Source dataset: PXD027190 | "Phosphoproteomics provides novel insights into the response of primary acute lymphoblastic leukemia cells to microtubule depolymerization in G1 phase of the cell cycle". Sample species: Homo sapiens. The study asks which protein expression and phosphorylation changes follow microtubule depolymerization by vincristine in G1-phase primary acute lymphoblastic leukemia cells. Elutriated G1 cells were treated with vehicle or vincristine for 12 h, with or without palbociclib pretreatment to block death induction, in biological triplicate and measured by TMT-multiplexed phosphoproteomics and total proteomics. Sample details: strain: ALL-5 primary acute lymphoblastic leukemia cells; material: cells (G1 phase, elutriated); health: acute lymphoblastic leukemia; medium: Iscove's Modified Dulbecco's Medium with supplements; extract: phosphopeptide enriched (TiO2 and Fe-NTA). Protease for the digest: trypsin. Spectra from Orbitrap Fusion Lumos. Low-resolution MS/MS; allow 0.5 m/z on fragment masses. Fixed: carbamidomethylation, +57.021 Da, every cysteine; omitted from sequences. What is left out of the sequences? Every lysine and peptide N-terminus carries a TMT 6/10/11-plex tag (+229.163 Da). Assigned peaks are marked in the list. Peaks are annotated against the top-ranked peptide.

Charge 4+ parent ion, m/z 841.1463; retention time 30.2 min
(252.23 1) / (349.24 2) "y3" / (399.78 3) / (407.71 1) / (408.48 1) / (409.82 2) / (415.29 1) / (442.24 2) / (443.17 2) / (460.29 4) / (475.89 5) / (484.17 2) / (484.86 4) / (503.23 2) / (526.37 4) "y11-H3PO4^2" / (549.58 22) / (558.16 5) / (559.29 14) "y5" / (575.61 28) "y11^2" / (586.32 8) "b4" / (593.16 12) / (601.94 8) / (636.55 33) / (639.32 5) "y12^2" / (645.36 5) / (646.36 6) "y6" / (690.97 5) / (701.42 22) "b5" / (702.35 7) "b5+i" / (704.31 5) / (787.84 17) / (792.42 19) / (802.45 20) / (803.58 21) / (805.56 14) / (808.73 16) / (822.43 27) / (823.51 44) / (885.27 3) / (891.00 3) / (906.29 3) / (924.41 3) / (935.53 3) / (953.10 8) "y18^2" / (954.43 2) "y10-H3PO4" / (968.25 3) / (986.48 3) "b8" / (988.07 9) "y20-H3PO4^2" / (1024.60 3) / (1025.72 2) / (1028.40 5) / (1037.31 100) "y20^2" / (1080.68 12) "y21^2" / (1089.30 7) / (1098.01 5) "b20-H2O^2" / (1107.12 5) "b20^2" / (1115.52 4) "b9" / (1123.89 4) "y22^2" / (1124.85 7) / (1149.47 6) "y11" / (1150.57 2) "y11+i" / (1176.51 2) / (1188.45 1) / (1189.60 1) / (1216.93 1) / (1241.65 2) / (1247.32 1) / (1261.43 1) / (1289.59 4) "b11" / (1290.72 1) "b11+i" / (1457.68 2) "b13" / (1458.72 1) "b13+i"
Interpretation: ASVVDPSTESSPAPQEGSEQPAS(ph)PASPLSSR
ID confidence: 95%
Also possible: none
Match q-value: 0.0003
Protein's organism: Homo sapiens
Measured neutral mass: 3360.556 Da